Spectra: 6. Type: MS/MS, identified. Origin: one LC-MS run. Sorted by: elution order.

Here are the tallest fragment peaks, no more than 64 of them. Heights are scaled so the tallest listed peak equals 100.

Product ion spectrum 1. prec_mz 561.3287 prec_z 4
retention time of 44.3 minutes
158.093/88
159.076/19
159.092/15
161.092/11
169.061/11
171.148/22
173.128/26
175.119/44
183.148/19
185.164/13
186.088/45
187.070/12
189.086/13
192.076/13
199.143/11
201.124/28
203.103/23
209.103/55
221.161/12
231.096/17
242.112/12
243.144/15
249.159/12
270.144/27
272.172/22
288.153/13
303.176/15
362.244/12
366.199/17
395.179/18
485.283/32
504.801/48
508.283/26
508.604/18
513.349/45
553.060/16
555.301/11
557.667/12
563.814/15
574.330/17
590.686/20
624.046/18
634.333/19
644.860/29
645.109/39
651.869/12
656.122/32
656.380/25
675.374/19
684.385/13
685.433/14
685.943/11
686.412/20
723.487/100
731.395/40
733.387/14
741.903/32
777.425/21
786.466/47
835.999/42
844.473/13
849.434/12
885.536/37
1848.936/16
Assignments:
158.09  a2
169.06  b2-NH3
175.12  y1
186.09  b2
270.14  internal STV-H2O
288.15  internal STV
362.24  y6 2+
513.35  y4
557.67  y14 3+
590.69  y15 3+
685.43  y11 2+
686.41  y18 3+
723.49  y6
786.47  y13 2+
836.00  y14 2+
885.54  y15 2+
Best hit: NASTVVVSDKYNLKPIPLKR
Probability: 90%
Mods: none; Chemical formula: C101H172N28O29; Intensity explained: 37%; Cleavages seen: 8 of 19; Stretches of unproven order: N1-A2, S3-V5, S8-D9, K10-K14, P15-I16, P17-K19
Another precursor seems to contribute: AHWPTSFHEDKQVTSALAGR, charge 4, m/z 560.28; its peaks: b2 209.10, y3 303.18, b3 395.18, y6 574.33, y7 675.37

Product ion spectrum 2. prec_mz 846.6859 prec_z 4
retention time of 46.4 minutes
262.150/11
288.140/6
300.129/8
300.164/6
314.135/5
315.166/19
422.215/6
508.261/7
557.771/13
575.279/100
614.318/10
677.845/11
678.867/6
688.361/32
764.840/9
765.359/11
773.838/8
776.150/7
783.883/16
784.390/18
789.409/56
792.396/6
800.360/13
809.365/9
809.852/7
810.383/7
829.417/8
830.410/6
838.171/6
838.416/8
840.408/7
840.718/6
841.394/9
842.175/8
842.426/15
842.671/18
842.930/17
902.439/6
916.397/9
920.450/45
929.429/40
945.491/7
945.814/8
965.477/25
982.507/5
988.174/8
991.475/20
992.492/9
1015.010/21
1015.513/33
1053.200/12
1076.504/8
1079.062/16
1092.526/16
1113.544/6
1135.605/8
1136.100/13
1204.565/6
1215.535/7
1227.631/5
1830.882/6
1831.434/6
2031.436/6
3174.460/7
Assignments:
422.22  b4
557.77  b10 2+
614.32  b11 2+
677.85  y12 2+
783.88  y14 2+
784.39  y14 2+ isotope
792.40  b7
842.18  precursor-H2O 4+
842.43  precursor-NH3 4+
842.67  precursor-NH3 4+ isotope
945.49  y25 3+
965.48  y17 2+
988.17  y26 3+
1015.01  y18 2+
1015.51  b18 2+
1079.06  y19 2+
1135.61  y20 2+
1136.10  y20 2+ isotope
1227.63  b11
Best hit: LNGHQLENHALKVSYIPDEQIAQGPENGRR
Probability: 90%
Mods: none; Chemical formula: C145H231N47O47; Intensity explained: 29%; Cleavages seen: 9 of 29; Stretches of unproven order: L1-H4, L6-E7, N8-A10, S14-I16, P17-D18, E19-R30
Another precursor seems to contribute: IKDDGPSQSESATETAMTLPSESR, charge 3, m/z 846.39; its peaks: y2 262.15, y5 575.28, y6 688.36, y7 789.41, y8 920.45

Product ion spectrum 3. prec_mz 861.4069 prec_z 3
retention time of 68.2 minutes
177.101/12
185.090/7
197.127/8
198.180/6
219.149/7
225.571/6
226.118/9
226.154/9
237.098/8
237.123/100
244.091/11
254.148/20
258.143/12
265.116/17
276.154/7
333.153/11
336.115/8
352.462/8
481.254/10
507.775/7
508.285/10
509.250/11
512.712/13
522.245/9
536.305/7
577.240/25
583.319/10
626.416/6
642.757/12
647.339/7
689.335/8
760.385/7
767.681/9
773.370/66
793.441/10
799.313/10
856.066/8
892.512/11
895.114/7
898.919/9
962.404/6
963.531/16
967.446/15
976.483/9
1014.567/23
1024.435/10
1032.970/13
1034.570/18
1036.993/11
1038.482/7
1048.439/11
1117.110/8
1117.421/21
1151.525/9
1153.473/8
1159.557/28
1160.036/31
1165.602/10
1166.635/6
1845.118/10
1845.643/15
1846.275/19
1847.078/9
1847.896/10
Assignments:
237.12  a2
254.15  internal PGV
258.14  y2-H2O
265.12  b2
276.15  y2
522.25  internal PGVMH
536.31  y4
583.32  y10 2+
647.34  y5-H2O
760.39  y13 2+
793.44  y6
892.51  y7
898.92  y16 2+
963.53  y8
967.45  y17 2+
1032.97  y18 2+
1034.57  y9
1159.56  y21 2+
1165.60  y10
Best hit: TYPGVMHSSCPQEMAAVKEFLEK
Probability: 99%
Mods: none; Chemical formula: C113H176N28O35S3; Intensity explained: 38%; Cleavages seen: 12 of 22; Stretches of unproven order: T1-Y2, P3-V5, S8-C10, P11-E13, K18-E19, F20-L21, E22-K23

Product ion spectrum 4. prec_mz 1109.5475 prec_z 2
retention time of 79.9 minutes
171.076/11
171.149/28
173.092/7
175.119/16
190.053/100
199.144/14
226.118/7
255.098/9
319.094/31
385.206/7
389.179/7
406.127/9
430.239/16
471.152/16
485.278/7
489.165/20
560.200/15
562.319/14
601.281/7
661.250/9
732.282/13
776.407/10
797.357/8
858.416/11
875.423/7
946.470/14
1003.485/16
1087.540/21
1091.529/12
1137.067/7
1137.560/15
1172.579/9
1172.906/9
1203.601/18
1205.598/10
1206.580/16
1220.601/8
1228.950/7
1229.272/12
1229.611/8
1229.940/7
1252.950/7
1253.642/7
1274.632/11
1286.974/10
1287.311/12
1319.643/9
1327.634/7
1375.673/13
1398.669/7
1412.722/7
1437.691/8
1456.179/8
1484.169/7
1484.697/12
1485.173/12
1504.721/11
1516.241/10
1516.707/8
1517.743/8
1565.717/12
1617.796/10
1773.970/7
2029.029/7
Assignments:
175.12  y1
430.24  y4
601.28  b6
858.42  y9-NH3
875.42  y9
946.47  y10
1203.60  y13
1274.63  y14
1375.67  y15
1504.72  y16
1617.80  y17
Best hit: TDTSPVLETAGTVAAMAATPSAR
Probability: 90%
Mods: none; Chemical formula: C92H156N26O35S; Intensity explained: 17%; Cleavages seen: 9 of 22; Stretches of unproven order: T1-V6, G11-V13, A15-T19, P20-A22

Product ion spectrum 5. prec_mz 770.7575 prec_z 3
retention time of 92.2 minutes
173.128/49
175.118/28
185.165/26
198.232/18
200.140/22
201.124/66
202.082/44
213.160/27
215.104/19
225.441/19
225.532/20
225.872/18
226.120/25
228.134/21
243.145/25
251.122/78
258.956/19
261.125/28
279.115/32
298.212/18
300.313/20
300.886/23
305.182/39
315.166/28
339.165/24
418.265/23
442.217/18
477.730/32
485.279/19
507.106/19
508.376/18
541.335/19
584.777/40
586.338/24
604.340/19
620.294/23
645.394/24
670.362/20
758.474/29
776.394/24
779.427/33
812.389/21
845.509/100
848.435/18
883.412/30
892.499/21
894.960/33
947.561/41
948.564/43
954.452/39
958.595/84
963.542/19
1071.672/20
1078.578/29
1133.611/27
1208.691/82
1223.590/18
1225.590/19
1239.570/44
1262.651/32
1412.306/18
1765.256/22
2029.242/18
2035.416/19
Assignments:
200.14  y2-H2O
201.12  y2-NH3
226.12  b2-NH3
243.15  b2
298.21  internal AIL
305.18  y3
315.17  internal SLN
418.27  y4
442.22  b8 2+
477.73  b9 2+
584.78  b11 2+
620.29  b12 2+
645.39  y6
758.47  y7
812.39  b7
845.51  y8
883.41  b8
954.45  b9
958.60  y9
1071.67  y10
1239.57  b12
Best hit: NKPEVDEAAVDAILSLNIISAK
Probability: 99%
Mods: none; Chemical formula: C101H172N26O35; Intensity explained: 39%; Cleavages seen: 12 of 21; Stretches of unproven order: N1-K2, P3-E7, V10-D11, N17-I18, S20-K22

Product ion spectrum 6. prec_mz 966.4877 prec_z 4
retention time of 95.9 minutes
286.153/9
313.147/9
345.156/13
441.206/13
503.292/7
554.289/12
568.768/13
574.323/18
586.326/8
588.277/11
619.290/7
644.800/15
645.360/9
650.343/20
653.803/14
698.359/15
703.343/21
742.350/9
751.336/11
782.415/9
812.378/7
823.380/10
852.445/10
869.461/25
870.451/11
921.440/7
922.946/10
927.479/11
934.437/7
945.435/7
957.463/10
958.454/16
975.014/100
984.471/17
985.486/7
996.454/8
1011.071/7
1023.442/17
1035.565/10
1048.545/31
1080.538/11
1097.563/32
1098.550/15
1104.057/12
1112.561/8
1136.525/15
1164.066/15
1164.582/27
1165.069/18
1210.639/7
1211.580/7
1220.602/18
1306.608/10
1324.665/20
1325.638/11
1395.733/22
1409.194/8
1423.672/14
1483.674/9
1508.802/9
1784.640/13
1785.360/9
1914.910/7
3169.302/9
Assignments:
313.15  internal PSQ
345.16  internal LCQ
441.21  internal PSQQ
503.29  y4
554.29  internal PSQQI
568.77  b10 2+
574.32  y5
588.28  b5
619.29  b11 2+
645.36  y6
650.34  y18 3+
653.80  b12-H2O 2+
698.36  y13 2+
703.34  b13-H2O 2+
751.34  b6
782.42  y7
869.46  y8
975.01  y18 2+
984.47  y9
985.49  y27 3+
1023.44  b9
1048.55  y19 2+
1080.54  y10-NH3
1097.56  y10
1104.06  y20-NH3 2+
1112.56  y20 2+
1136.53  b10
1164.07  y21 2+
1210.64  y11
1220.60  y22 2+
1306.61  b12-H2O
1324.67  y12
1395.73  y13
1423.67  b13
1508.80  y14
1914.91  b17
Best hit: KEMAQYASNITSVLCQFPSQQIANILDSHAATLNR
Probability: 99%
Mods: none; Chemical formula: C166H268N48O54S2; Intensity explained: 67%; Cleavages seen: 22 of 34; Stretches of unproven order: K1-Q5, A7-S8, S12-V13, P18-Q21, T32-R35

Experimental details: The sample was obtained from Homo sapiens. Recorded for this sample: strain: HEK293; material: cell lysate; extract: GFP-Trap affinity pull-down. Proteins were cut into peptides with trypsin. Instrument and fragmentation method: Q Exactive HF-X, HCD.